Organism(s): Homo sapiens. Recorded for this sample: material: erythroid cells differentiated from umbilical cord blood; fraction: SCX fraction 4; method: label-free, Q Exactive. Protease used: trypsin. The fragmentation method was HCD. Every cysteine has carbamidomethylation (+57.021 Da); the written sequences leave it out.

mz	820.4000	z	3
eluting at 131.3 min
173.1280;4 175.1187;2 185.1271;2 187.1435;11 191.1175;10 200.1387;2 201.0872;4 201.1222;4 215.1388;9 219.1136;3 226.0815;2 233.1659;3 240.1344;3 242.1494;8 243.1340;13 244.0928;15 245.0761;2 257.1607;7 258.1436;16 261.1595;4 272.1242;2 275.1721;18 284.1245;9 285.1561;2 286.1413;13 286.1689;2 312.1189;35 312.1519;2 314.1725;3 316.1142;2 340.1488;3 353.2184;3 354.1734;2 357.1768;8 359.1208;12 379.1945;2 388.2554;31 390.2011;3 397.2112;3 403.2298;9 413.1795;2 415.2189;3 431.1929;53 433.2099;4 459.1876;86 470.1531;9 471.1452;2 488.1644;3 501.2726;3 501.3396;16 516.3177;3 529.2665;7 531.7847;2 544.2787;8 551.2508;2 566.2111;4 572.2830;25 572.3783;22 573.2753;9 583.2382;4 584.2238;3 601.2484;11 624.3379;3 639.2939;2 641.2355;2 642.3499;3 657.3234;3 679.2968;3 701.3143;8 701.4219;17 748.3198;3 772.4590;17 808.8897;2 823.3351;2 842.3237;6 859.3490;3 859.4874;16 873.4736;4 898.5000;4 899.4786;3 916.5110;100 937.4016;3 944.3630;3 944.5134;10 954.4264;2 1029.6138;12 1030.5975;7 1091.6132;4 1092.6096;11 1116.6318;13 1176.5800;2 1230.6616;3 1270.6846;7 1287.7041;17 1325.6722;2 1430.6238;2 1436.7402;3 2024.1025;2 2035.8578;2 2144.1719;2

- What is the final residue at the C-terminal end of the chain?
  Lysine (K).

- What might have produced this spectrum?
  (-17.03)-QEAFLENEDLGNSLGSAEALLQK
Conf.: confident
Not ruled out: none

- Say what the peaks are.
  * 173.1280 = SL-CO internal
* 185.1271 = AL internal
* 191.1175 = AF-CO internal
* 201.0872 = EA internal
* 201.1222 = SL internal
* 215.1388 = LE-CO internal
* 219.1136 = AF internal
* 226.0815 = EN-H2O internal
* 233.1659 = FL-CO internal
* 242.1494 = LQ internal
* 243.1340 = LE internal
* 244.0928 = EN internal
* 245.0761 = ED internal
* 257.1607 = y2-H2O
* 258.1436 = y2-NH3
* 261.1595 = FL internal
* 272.1242 = AEA internal
* 275.1721 = y2
* 284.1245 = a3
* 285.1561 = LGN internal
* 286.1413 = DLG internal
* 312.1189 = b3
* 314.1725 = EAL internal
* 357.1768 = LEN internal
* 359.1208 = NED internal
* 388.2554 = y3
* 390.2011 = FLE internal
* 431.1929 = a4
* 459.1876 = b4
* 488.1644 = ENED internal
* 501.3396 = y4
* 572.3783 = y5
* 701.3143 = b6
* 701.4219 = y6
* 772.4590 = y7
* 859.4874 = y8
* 898.5000 = y9-H2O
* 899.4786 = y9-NH3
* 916.5110 = y9
* 1116.6318 = y11
* 1230.6616 = y12
* 1287.7041 = y13
* 1430.6238 = b13

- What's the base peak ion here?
  The ion y9 accounts for m/z 916.5110: the last 9 residues (GSAEALLQK), charge 1+.

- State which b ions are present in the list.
  b3, b4, b6 and b13.